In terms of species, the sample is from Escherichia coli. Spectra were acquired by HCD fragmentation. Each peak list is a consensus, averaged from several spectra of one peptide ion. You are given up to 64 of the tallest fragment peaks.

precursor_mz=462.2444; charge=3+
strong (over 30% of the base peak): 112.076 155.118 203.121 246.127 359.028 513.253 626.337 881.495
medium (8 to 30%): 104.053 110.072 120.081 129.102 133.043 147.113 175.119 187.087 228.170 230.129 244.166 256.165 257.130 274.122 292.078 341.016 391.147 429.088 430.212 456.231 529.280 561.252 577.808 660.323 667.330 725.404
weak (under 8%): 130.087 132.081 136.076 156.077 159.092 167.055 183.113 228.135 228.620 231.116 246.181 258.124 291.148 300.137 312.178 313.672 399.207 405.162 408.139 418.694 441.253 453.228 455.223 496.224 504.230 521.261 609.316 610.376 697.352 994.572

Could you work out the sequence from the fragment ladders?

The precursor has m/z 462.2444 and charge 3+, which gives a neutral mass of 1383.711 Da.

y ions in order from the C-terminus, measured from water plus a proton (19.018):
y1 175.119: +156.101 = R
y2 312.178: +137.059 = H
y3 399.207: +87.029 = S
y4 456.231: +57.024 = G
y5 513.253: +57.022 = G
y6 626.337: +113.084 = L/I
y7 725.404: +99.067 = V
y? 881.495: +156.091 = a gap that could be R, or G + V
y? 994.572: +113.077 = L/I
Intact peptide (MH+) less the final y ion: 390.15 = an unresolved gap

In the b series, reading runs from the N-terminus and begins at a proton (1.007):
b2 231.116: +230.109 = a gap that could be E + T, or M + V
b? 391.147: +160.031 = a gap that could be C + G
b? 504.230: +113.083 = L/I
b? 660.323: +156.093 = a gap that could be R, or G + V

Together the steps give [gap 230.109][gap 160.031]L[gap 156.093]VLGGSHR, with each open stretch written as its mass. Mass does not tell L from I, so L stands for either.

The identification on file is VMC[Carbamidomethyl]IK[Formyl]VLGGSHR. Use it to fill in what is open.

230.109 = VM (calculated 230.109)
160.031 = C[Carbamidomethyl] (calculated 160.031)
156.093 = K[Formyl] (calculated 156.090)
Whole peptide: calculated 1383.712 Da, measured 1383.711.

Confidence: 99%
Peak identities: 104.053 (imm. M) | 110.072 (imm. H) | 133.043 (imm. C(cam)) | 175.119 (y1) | 203.121 (a2) | 228.135 (internal LGG) | 228.170 (internal K[Formyl]V-CO) | 228.620 (y4++) | 231.116 (b2) | 246.127 (internal C[Carbamidomethyl]I-CO) | 256.165 (internal K[Formyl]V) | 257.130 (y5++) | 274.122 (internal C[Carbamidomethyl]I) | 292.078 (internal MC[Carbamidomethyl]) | 312.178 (y2) | 313.672 (y6++) | 391.147 (b3) | 399.207 (y3) | 405.162 (internal MC[Carbamidomethyl]I) | 430.212 (internal C[Carbamidomethyl]IK[Formyl]) | 441.253 (y8++) | 456.231 (y4) | 496.224 (y5-NH3) | 504.230 (b4) | 513.253 (y5) | 529.280 (internal C[Carbamidomethyl]IK[Formyl]V) | 561.252 (internal MC[Carbamidomethyl]IK[Formyl]) | 577.808 (y10++) | 609.316 (y6-NH3) | 626.337 (y6) | 660.323 (b5) | 725.404 (y7) | 881.495 (y8) | 994.572 (y9)